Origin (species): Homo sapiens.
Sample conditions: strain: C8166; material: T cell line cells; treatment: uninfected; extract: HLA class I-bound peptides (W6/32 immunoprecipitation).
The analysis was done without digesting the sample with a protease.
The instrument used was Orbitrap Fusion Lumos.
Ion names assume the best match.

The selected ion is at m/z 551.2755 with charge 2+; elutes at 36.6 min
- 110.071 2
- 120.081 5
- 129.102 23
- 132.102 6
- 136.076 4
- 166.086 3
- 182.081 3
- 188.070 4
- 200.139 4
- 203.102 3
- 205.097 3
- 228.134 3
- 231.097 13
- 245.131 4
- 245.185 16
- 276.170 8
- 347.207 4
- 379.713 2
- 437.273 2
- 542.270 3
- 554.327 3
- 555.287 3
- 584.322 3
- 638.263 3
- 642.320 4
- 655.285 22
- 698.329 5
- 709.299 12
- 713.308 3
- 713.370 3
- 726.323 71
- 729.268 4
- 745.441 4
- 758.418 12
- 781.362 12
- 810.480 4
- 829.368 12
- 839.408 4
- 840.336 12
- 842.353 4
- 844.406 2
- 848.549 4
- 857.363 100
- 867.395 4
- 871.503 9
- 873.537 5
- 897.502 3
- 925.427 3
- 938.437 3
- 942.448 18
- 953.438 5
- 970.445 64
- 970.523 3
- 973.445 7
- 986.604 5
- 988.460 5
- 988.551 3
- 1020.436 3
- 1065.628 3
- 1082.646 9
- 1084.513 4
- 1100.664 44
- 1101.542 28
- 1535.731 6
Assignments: 132.102 is y1, 245.185 is y2, 584.322 is y5, 713.370 is y6, 844.406 is y7, 973.445 is y8, 655.285 is b5, 726.323 is b6, 857.363 is b7, 970.445 is b8, 638.263 is b5-17, 709.299 is b6-17, 840.336 is b7-17, 698.329 is a6, 829.368 is a7, 942.448 is a8, 542.270 is parent-18^2, 1101.542 is parent, 245.131 is int(ML), 110.071 is imm H
Possible identities:
  KEMEHAMLI [0.99]
Modified residues: none | Molecular formula: C47H80N12O14S2 | Calculated monoisotopic mass: 1100.5358 Da | Matched intensity: 60% | Bond coverage: 8 of 8 | Neutral mass: 1100.536 Da